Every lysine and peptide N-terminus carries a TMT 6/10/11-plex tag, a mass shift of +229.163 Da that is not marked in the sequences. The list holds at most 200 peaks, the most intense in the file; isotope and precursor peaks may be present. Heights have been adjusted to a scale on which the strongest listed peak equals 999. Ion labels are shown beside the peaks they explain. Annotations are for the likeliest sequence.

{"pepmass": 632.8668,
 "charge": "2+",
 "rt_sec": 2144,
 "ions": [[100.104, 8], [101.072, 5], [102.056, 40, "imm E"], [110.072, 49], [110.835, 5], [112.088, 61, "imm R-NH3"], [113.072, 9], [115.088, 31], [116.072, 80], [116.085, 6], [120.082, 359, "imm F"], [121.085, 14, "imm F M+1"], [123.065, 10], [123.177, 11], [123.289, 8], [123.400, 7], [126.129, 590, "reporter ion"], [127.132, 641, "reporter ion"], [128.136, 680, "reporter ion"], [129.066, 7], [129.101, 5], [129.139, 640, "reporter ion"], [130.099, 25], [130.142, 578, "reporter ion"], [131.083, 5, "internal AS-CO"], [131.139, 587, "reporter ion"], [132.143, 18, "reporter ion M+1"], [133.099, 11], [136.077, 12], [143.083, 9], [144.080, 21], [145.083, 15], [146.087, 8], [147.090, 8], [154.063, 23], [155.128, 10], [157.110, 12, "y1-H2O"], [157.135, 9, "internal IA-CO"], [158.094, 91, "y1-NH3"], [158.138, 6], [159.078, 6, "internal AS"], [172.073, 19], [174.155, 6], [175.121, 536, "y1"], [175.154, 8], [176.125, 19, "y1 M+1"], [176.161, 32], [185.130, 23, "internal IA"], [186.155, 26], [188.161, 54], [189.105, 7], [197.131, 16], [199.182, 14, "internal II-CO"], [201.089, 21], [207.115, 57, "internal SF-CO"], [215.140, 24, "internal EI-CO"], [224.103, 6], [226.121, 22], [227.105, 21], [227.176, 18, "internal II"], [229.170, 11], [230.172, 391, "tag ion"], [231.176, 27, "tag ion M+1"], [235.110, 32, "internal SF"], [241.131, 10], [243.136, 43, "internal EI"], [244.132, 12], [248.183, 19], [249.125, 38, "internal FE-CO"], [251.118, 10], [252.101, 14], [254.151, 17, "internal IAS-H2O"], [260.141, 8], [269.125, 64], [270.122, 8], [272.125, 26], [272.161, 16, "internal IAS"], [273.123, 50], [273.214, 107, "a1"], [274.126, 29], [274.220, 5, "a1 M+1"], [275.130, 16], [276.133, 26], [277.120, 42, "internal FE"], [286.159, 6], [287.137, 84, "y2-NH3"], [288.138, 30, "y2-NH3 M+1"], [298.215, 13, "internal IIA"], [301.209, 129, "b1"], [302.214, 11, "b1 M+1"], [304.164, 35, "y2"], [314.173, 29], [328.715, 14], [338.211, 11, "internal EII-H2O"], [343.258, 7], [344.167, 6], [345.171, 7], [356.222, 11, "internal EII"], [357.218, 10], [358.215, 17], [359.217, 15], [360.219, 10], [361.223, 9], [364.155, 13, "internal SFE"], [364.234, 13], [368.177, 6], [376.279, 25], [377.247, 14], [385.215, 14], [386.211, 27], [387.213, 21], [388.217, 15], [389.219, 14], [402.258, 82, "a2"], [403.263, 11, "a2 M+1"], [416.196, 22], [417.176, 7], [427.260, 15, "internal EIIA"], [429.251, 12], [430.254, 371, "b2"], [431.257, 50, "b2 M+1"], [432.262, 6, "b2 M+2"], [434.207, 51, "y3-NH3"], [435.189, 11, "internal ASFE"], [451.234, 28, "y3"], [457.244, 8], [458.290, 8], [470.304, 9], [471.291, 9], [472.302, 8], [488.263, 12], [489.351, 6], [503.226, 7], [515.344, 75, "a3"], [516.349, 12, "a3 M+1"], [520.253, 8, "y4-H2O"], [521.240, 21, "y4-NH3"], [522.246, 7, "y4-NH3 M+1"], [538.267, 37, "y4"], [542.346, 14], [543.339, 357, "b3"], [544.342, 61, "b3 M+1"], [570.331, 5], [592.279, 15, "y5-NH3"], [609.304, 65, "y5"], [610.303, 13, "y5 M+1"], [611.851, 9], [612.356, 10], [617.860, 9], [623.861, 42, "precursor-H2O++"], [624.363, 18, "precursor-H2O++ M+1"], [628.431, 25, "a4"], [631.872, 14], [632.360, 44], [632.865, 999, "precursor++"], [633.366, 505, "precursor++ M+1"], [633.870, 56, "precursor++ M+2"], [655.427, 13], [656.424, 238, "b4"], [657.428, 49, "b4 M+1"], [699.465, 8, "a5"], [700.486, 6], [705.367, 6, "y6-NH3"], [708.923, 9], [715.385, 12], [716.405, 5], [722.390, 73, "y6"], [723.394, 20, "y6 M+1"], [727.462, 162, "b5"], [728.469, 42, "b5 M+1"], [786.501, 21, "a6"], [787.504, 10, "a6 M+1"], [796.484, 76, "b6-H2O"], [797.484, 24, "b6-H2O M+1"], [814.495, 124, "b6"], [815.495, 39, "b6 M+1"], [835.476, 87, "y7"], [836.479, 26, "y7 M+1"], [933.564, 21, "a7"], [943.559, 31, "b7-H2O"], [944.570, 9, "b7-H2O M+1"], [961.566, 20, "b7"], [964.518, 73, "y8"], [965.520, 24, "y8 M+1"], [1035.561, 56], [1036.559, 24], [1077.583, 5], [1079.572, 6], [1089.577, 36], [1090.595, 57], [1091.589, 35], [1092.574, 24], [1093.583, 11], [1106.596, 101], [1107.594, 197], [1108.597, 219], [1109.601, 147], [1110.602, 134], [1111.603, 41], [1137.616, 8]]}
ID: AEIIASFER
Certainty: secure
Mods: only the fixed ones
Formula: C54[13C]4H94N13[15N]O17
Calculated mass: 1263.7026 Da
Share of listed intensity explained: 80%
Cleavages seen: 8 of 8
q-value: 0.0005
Order not shown by the fragments: none

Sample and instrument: Protease used: trypsin. Peptide fragmentation: HCD.